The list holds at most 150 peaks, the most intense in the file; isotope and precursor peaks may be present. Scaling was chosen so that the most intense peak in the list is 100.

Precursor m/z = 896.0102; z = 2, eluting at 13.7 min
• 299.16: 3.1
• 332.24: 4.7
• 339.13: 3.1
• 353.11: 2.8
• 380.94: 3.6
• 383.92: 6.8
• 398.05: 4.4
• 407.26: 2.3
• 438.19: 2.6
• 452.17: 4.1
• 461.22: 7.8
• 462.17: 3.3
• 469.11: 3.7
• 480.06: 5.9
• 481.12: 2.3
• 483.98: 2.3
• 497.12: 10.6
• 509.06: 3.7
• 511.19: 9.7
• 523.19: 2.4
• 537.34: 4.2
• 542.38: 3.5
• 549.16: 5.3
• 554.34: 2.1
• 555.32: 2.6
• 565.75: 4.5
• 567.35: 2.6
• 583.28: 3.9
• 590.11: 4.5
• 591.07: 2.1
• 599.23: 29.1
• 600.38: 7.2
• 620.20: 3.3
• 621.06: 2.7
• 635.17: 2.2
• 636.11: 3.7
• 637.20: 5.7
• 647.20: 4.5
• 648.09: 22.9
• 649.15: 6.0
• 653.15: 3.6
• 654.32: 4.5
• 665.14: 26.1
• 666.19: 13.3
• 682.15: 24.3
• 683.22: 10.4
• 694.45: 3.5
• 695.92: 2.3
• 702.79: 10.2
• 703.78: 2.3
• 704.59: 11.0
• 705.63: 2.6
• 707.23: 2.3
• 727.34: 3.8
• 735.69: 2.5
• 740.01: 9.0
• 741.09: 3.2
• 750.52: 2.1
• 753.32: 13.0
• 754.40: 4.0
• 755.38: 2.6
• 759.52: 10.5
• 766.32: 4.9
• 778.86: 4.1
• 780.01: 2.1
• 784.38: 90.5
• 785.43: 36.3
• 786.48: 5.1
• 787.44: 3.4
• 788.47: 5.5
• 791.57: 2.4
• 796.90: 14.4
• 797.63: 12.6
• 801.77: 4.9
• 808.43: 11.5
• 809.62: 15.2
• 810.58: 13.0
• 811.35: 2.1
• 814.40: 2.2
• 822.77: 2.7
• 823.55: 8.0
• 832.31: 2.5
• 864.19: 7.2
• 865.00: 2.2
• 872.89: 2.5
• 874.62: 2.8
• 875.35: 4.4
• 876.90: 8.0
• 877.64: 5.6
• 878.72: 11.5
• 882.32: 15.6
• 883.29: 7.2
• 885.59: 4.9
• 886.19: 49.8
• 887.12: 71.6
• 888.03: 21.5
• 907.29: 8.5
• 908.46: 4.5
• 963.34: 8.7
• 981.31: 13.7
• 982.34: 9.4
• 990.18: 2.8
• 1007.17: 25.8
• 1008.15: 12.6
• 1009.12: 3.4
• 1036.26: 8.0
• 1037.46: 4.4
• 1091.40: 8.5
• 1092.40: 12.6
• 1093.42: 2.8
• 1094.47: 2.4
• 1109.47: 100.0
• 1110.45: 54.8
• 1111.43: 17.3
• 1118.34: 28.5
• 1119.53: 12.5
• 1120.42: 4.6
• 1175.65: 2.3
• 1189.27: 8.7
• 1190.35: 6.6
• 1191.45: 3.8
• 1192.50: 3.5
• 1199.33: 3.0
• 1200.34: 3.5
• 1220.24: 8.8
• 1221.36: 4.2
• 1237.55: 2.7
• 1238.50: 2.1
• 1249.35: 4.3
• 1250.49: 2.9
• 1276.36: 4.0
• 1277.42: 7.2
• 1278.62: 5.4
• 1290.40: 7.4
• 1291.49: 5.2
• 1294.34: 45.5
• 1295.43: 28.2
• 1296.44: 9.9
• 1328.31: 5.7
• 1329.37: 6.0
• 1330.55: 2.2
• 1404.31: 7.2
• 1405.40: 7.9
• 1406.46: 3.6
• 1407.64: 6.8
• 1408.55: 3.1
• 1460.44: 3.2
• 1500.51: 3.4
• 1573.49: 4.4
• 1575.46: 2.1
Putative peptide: VVNALGQPIDGKGPINAK (almost certain)
Modified residues: none
Chemical formula: C79H135N23O24
Precursor mass error: +0.5 ppm
Matched intensity: 51%
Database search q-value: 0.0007
Protein: ATP synthase subunit alpha (atpA, B2UGV1)
Protein positions: 107-124
Precursor neutral mass: 1790.006 Da
Ions assigned:
383.92,b4
469.11,a5
480.06,b5-NH3
481.12,b5-NH3 isotope
497.12,b5
599.23,y6
600.38,y6 isotope
654.32,a7
665.14,b7-NH3
666.19,b7-NH3 isotope
682.15,b7
683.22,b7 isotope
704.59,y14^2+
727.34,y7
740.01,y15^2+
766.32,y8-H2O
784.38,y8
785.43,y8 isotope
796.90,y16^2+
875.35,b9-NH3
882.32,y9-NH3
883.29,y9-NH3 isotope
887.12,prec-H2O^2+
1007.17,b10
1008.15,b10 isotope
1091.40,y11-H2O
1092.40,y11-NH3
1093.42,y11-NH3 isotope
1109.47,y11
1110.45,y11 isotope
1237.55,y12
1238.50,y12 isotope
1294.34,y13
1295.43,y13 isotope
1407.64,y14
1408.55,y14 isotope

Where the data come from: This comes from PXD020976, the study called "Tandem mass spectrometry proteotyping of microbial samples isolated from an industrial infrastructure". The protein sample was treated with trypsin for digestion. The instrument was LTQ Orbitrap. Expect fragment mass errors of up to 0.5 m/z.